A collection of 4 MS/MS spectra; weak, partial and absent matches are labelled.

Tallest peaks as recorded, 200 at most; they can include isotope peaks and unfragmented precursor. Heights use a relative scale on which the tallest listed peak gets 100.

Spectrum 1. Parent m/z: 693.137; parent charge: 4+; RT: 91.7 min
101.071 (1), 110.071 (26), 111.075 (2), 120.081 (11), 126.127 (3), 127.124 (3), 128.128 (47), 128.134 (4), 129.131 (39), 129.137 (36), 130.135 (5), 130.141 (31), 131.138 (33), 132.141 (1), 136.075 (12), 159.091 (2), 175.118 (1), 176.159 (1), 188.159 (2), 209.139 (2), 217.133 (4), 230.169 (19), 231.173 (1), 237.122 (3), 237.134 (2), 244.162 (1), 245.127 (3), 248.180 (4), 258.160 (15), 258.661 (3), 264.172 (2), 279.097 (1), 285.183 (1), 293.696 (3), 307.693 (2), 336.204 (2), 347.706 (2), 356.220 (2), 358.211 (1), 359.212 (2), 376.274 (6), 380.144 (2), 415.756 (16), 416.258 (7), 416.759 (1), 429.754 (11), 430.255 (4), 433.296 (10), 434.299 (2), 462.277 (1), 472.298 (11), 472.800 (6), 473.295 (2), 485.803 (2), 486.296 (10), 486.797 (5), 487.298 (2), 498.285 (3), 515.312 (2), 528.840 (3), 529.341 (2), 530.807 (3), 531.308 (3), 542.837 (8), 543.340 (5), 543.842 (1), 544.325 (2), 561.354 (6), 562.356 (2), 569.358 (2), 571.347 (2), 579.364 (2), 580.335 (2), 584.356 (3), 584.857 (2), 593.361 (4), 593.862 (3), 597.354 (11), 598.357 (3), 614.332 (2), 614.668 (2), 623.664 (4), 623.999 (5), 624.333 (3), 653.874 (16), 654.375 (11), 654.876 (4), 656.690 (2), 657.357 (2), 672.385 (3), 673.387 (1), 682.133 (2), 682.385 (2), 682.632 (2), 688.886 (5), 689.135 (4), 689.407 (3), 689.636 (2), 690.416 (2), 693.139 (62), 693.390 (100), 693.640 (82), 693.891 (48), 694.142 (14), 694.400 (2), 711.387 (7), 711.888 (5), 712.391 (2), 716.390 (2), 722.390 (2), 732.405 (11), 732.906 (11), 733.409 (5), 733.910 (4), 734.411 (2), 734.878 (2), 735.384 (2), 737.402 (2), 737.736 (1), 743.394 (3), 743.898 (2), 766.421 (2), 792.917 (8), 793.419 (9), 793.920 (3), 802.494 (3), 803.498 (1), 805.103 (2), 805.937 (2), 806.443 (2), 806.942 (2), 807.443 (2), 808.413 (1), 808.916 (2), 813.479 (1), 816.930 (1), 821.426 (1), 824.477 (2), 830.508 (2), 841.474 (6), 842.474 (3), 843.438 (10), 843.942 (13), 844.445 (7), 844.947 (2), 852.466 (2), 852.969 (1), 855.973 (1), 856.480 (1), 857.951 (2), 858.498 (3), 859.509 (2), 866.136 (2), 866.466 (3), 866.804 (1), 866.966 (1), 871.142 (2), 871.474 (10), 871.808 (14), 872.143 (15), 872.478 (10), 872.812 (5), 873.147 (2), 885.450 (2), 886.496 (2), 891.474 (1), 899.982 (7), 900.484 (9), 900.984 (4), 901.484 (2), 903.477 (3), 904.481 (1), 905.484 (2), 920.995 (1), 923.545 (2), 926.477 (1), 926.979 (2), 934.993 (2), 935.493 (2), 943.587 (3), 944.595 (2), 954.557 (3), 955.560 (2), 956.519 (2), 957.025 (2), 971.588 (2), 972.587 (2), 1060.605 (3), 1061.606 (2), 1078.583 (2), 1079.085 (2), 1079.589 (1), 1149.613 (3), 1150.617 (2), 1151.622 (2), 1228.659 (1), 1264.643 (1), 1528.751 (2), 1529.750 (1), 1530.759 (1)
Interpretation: no peptide assigned

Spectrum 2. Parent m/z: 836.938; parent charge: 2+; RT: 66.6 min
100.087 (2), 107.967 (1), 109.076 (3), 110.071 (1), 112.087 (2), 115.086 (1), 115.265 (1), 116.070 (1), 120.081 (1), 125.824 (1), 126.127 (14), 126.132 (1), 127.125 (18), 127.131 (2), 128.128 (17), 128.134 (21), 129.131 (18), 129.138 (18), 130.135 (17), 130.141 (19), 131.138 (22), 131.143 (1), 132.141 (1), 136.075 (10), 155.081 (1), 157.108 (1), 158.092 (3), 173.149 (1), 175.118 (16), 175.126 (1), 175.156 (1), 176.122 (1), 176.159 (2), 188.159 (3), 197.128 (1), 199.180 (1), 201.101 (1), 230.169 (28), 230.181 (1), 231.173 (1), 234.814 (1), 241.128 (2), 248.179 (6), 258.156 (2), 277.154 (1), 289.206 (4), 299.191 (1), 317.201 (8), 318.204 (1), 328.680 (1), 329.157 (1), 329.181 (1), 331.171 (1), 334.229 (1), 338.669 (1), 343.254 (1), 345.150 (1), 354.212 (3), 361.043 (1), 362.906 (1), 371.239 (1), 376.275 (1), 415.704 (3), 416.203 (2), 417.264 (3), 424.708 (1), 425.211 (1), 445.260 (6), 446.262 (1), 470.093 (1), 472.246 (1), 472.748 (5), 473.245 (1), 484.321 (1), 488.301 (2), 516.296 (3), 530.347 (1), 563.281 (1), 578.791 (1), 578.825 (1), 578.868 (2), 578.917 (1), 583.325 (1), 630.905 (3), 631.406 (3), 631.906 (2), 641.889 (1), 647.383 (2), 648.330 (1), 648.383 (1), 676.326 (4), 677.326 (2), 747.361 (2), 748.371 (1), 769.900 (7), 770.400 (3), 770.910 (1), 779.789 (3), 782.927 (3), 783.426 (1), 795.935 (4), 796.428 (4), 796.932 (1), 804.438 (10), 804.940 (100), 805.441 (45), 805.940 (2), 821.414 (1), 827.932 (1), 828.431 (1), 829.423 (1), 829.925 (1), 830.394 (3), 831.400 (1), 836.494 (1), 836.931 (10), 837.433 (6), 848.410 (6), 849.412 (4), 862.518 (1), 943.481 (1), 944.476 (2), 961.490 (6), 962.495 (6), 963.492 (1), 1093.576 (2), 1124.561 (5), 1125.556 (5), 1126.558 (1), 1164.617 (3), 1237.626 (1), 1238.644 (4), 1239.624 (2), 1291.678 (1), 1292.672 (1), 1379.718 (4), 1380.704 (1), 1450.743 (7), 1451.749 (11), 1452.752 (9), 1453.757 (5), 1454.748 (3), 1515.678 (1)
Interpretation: [+229.1629]-SQAC[+57.0215]ATLYLLM[+15.9949]R via the M+1 peak
Confidence in the match: very strong
Fragment ions:
m/z 112.087: imm. R-NH3
m/z 126.127: reporter
m/z 126.132: reporter
m/z 127.125: reporter
m/z 127.131: reporter
m/z 128.128: reporter
m/z 128.134: reporter
m/z 129.131: reporter
m/z 129.138: reporter
m/z 130.135: reporter
m/z 130.141: reporter
m/z 131.138: reporter
m/z 131.143: reporter
m/z 132.141: reporter isotope
m/z 136.075: imm. Y
m/z 157.108: y(1)-H2O
m/z 158.092: y(1)-NH3
m/z 175.118: y(1)
m/z 176.122: y(1) isotope
m/z 230.169: intact tag
m/z 231.173: intact tag isotope
m/z 258.156: y(2)-CH4SO
m/z 289.206: a(1)
m/z 317.201: b(1)
m/z 318.204: b(1) isotope
m/z 371.239: y(3)-CH4SO
m/z 417.264: a(2)
m/z 445.260: b(2)
m/z 446.262: b(2) isotope
m/z 484.321: y(4)-CH4SO
m/z 488.301: a(3)
m/z 516.296: b(3)
m/z 578.791: y(9)++
m/z 647.383: y(5)-CH4SO
m/z 648.330: a(4)
m/z 648.383: y(5)-CH4SO isotope
m/z 676.326: b(4)
m/z 677.326: b(4) isotope
m/z 747.361: b(5)
m/z 748.371: b(5) isotope
m/z 804.438: p-CH4SO++
m/z 804.940: p-CH4SO++ isotope
m/z 805.441: p-CH4SO++ 2nd isotope
m/z 805.940: p-CH4SO++ 3rd isotope
m/z 827.932: p-NH3++
m/z 828.431: p-NH3++ isotope
m/z 830.394: b(6)-H2O
m/z 831.400: b(6)-H2O isotope
m/z 848.410: b(6)
m/z 849.412: b(6) isotope
m/z 943.481: b(7)-H2O
m/z 944.476: b(7)-NH3
m/z 961.490: b(7)
m/z 962.495: b(7) isotope
m/z 963.492: b(7) 2nd isotope
m/z 1124.561: b(8)
m/z 1125.556: b(8) isotope
m/z 1126.558: b(8) 2nd isotope
m/z 1237.626: b(9)
m/z 1291.678: y(11)-CH4SO
m/z 1292.672: y(11)-CH4SO isotope

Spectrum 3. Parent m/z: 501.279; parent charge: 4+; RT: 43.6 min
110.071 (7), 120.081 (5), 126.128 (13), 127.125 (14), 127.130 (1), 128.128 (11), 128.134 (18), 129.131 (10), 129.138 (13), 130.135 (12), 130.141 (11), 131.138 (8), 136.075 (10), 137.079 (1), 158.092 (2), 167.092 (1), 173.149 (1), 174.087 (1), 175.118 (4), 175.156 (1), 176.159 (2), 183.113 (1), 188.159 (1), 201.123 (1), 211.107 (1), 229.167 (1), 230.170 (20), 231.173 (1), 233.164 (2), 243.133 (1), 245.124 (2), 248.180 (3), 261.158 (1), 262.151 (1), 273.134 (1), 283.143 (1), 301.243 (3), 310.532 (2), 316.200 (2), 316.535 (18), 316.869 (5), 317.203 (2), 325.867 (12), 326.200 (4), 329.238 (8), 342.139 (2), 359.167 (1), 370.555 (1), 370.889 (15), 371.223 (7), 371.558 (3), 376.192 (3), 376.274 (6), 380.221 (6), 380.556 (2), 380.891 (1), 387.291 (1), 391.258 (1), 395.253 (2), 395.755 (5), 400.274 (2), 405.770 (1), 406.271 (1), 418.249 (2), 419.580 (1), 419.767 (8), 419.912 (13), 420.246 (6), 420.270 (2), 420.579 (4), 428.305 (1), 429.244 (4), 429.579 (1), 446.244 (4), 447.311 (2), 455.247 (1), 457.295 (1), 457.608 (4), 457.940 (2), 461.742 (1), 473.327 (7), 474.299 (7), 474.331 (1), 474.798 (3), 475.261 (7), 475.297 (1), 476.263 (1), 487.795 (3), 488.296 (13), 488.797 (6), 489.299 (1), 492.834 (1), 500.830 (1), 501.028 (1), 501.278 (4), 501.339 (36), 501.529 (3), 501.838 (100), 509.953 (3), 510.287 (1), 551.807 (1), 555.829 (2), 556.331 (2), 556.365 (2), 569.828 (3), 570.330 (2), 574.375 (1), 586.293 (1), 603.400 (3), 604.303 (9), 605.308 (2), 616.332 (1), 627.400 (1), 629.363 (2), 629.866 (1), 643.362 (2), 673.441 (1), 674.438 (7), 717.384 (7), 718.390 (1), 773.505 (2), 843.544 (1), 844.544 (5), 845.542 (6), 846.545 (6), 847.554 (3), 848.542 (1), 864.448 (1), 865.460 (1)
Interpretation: [+229.1629]-H[+57.0215]GK[+229.1629]HYFIEVNSR
Confidence in the match: weak
Runners-up: [+229.1629]-HGK[+229.1629]H[+57.0215]YFIEVNSR (very weak)
Fragment ions (first sequence):
m/z 110.071: imm. H
m/z 120.081: imm. F
m/z 126.128: reporter
m/z 127.125: reporter
m/z 127.130: reporter
m/z 128.128: reporter
m/z 128.134: reporter
m/z 129.131: reporter
m/z 129.138: reporter
m/z 130.135: reporter
m/z 130.141: reporter
m/z 131.138: reporter
m/z 136.075: imm. Y
m/z 137.079: imm. Y isotope
m/z 158.092: y(1)-NH3
m/z 175.118: y(1)
m/z 230.170: intact tag
m/z 231.173: intact tag isotope
m/z 245.124: y(2)-NH3
m/z 262.151: y(2)
m/z 325.867: b(4)+++
m/z 326.200: b(4)+++ isotope
m/z 359.167: y(3)-NH3
m/z 376.192: y(3)
m/z 380.221: b(5)+++
m/z 380.556: b(5)+++ isotope
m/z 380.891: b(5)+++ 2nd isotope
m/z 419.767: b(3)++
m/z 420.270: b(3)++ isotope
m/z 429.244: b(6)+++
m/z 429.579: b(6)+++ isotope
m/z 475.261: y(4)
m/z 476.263: y(4) isotope
m/z 488.296: b(4)++
m/z 488.797: b(4)++ isotope
m/z 489.299: b(4)++ 2nd isotope
m/z 501.278: p++++
m/z 501.529: p++++ isotope
m/z 509.953: b(8)+++
m/z 510.287: b(8)+++ isotope
m/z 569.828: b(5)++
m/z 570.330: b(5)++ isotope
m/z 586.293: y(5)-H2O
m/z 604.303: y(5)
m/z 605.308: y(5) isotope
m/z 643.362: b(6)++
m/z 717.384: y(6)
m/z 718.390: y(6) isotope
m/z 864.448: y(7)

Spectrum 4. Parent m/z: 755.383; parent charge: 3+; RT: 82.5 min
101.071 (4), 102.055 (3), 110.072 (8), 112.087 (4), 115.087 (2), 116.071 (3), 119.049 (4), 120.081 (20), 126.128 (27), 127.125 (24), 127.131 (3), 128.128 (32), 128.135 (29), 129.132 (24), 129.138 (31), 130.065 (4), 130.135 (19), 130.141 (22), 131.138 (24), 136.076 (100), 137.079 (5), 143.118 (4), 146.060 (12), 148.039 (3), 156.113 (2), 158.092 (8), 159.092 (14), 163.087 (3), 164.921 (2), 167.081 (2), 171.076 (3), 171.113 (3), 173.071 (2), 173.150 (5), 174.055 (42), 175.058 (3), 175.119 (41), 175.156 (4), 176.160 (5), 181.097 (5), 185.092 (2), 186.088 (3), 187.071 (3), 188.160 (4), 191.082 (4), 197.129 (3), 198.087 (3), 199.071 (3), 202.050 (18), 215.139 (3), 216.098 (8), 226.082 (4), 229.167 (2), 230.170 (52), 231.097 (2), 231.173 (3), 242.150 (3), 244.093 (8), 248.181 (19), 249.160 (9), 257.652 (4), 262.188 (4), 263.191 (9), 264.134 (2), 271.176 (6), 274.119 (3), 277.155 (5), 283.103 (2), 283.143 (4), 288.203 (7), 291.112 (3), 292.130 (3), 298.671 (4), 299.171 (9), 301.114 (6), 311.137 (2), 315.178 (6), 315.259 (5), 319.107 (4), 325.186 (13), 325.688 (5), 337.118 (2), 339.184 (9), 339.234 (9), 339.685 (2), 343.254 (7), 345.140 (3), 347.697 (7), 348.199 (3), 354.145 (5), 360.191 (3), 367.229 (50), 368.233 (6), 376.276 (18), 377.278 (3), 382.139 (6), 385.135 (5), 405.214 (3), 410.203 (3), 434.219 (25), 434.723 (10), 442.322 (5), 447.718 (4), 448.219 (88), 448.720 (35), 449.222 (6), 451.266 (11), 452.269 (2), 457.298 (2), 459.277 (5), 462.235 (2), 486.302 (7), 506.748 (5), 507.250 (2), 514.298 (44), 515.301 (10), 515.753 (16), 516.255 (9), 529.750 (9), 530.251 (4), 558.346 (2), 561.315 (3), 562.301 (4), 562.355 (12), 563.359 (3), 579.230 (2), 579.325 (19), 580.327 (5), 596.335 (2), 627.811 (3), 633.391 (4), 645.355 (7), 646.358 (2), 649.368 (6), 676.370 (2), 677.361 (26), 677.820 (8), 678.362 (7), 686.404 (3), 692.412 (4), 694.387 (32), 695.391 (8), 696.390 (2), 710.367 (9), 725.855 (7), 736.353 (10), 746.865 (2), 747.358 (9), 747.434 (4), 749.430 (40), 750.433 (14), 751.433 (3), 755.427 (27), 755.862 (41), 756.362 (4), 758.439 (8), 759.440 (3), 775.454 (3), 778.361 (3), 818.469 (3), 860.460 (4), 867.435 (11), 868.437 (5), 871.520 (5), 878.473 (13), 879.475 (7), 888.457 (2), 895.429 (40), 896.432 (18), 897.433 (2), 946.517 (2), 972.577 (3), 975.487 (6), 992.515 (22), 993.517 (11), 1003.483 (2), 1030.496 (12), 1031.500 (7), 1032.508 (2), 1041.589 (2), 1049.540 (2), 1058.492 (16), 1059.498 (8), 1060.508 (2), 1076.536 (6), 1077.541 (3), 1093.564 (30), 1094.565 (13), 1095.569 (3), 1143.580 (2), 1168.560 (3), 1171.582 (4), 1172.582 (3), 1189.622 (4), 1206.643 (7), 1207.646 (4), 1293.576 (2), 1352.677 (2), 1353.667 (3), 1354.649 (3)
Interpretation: [+229.1629]-HFYW[+31.9898]YLTNEGIQYLR
Confidence in the match: strong
Fragment ions:
m/z 101.071: imm. Q
m/z 102.055: imm. E
m/z 110.072: imm. H
m/z 112.087: imm. R-NH3
m/z 120.081: imm. F
m/z 126.128: reporter
m/z 127.125: reporter
m/z 127.131: reporter
m/z 128.128: reporter
m/z 128.135: reporter
m/z 129.132: reporter
m/z 129.138: reporter
m/z 130.135: reporter
m/z 130.141: reporter
m/z 131.138: reporter
m/z 136.076: imm. Y
m/z 137.079: imm. Y isotope
m/z 143.118: internal GI-CO
m/z 158.092: y(1)-NH3
m/z 159.092: imm. W
m/z 171.113: internal GI
m/z 175.119: y(1)
m/z 187.071: internal EG
m/z 197.129: internal LT-H2O
m/z 198.087: internal TN-H2O
m/z 215.139: internal LT
m/z 216.098: internal TN
m/z 226.082: internal NE-H2O
m/z 230.170: intact tag
m/z 231.173: intact tag isotope
m/z 242.150: internal IQ
m/z 244.093: internal NE
m/z 249.160: internal YL-CO
m/z 257.652: b(2)++
m/z 264.134: internal QY-CO
m/z 271.176: y(2)-NH3
m/z 277.155: internal YL
m/z 283.103: internal NEG-H2O
m/z 283.143: internal FY-CO
m/z 288.203: y(2)
m/z 292.130: internal QY
m/z 299.171: internal GIQ
m/z 301.114: internal NEG
m/z 311.137: internal FY
m/z 339.184: b(3)++
m/z 339.234: a(1)
m/z 339.685: b(3)++ isotope
m/z 345.140: internal TNE
m/z 354.145: internal YW[+31.9898]-CO
m/z 367.229: b(1)
m/z 368.233: b(1) isotope
m/z 382.139: internal YW[+31.9898]
m/z 405.214: internal IQY
m/z 448.219: b(4)++
m/z 448.720: b(4)++ isotope
m/z 449.222: b(4)++ 2nd isotope
m/z 451.266: y(3)
m/z 452.269: y(3) isotope
m/z 462.235: internal GIQY
m/z 486.302: a(2)
m/z 514.298: b(2)
m/z 515.301: b(2) isotope
m/z 529.750: b(5)++
m/z 530.251: b(5)++ isotope
m/z 561.315: y(4)-H2O
m/z 562.301: y(4)-NH3
m/z 579.325: y(4)
m/z 580.327: y(4) isotope
m/z 627.811: b(7)-H2O++
m/z 649.368: a(3)
m/z 677.361: b(3)
m/z 678.362: b(3) isotope
m/z 692.412: y(5)
m/z 749.430: y(6)
m/z 750.433: y(6) isotope
m/z 751.433: y(6) 2nd isotope
m/z 778.361: b(10)-NH3++
m/z 860.460: y(7)-H2O
m/z 867.435: a(4)
m/z 868.437: a(4) isotope
m/z 878.473: y(7)
m/z 879.475: y(7) isotope
m/z 895.429: b(4)
m/z 896.432: b(4) isotope
m/z 897.433: b(4) 2nd isotope
m/z 975.487: y(8)-NH3
m/z 992.515: y(8)
m/z 993.517: y(8) isotope
m/z 1030.496: a(5)
m/z 1031.500: a(5) isotope
m/z 1032.508: a(5) 2nd isotope
m/z 1058.492: b(5)
m/z 1059.498: b(5) isotope
m/z 1060.508: b(5) 2nd isotope
m/z 1076.536: y(9)-NH3
m/z 1077.541: y(9)-NH3 isotope
m/z 1093.564: y(9)
m/z 1094.565: y(9) isotope
m/z 1095.569: y(9) 2nd isotope
m/z 1143.580: a(6)
m/z 1171.582: b(6)
m/z 1172.582: b(6) isotope
m/z 1189.622: y(10)-NH3
m/z 1206.643: y(10)
m/z 1207.646: y(10) isotope
m/z 1352.677: y(11)-NH3

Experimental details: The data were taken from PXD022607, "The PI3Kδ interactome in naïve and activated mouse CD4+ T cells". The biological source of the sample is Mus musculus. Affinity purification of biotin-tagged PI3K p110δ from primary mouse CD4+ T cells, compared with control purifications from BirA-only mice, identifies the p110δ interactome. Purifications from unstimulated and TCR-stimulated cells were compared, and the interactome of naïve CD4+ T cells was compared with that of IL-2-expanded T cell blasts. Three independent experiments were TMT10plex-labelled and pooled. The sample: material: CD4+ T cell blasts; extract: streptavidin affinity purification; mixed: p110δ-AviTag vs control pull-down, unstimulated vs TCR-stimulated. Proteins were proteolysed with trypsin. MS instrument: Q Exactive Plus | fragmentation: HCD.